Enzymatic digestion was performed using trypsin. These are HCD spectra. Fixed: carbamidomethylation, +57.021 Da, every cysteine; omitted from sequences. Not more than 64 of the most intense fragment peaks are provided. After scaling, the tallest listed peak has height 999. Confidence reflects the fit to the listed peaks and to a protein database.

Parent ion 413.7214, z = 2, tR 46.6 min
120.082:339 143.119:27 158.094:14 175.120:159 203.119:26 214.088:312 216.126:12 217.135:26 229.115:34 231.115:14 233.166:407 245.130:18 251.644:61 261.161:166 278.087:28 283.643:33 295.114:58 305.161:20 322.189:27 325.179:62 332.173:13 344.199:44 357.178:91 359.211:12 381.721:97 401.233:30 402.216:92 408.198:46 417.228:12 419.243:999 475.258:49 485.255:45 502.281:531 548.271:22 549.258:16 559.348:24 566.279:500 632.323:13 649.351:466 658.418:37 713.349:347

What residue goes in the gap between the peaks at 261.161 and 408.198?
Subtraction gives 147.037, which matches the residue mass of methionine (M) with oxidation (147.035).

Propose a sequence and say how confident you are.
IFM[Oxidation]PFR
ID confidence: high

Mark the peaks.
| m/z | ion |
|---|---|
| 175.120 | y1 |
| 322.189 | y2 |
| 419.243 | y3 |
| 566.279 | y4 |
| 283.643 | y4 2+ |
| 713.349 | y5 |
| 357.178 | y5 2+ |
| 261.161 | b2 |
| 408.198 | b3 |
| 158.094 | y1-NH3 |
| 305.161 | y2-NH3 |
| 401.233 | y3-H2O |
| 402.216 | y3-NH3 |
| 502.281 | y4-CH4SO |
| 548.271 | y4-H2O |
| 549.258 | y4-NH3 |
| 251.644 | y4-CH4SO 2+ |
| 649.351 | y5-CH4SO |
| 325.179 | y5-CH4SO 2+ |
| 344.199 | b3-CH4SO |
| 233.166 | a2 |
| 381.721 | parent-CH4SO 2+ |
| 217.135 | internal PF-CO |
| 245.130 | internal PF |
| 295.114 | internal FM[Oxidation] |
| 120.082 | imm F |

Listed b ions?
b2 and b3.

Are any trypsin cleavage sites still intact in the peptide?
None present.

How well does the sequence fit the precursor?
Error in ppm: +9.1 (calculated m/z 413.7176).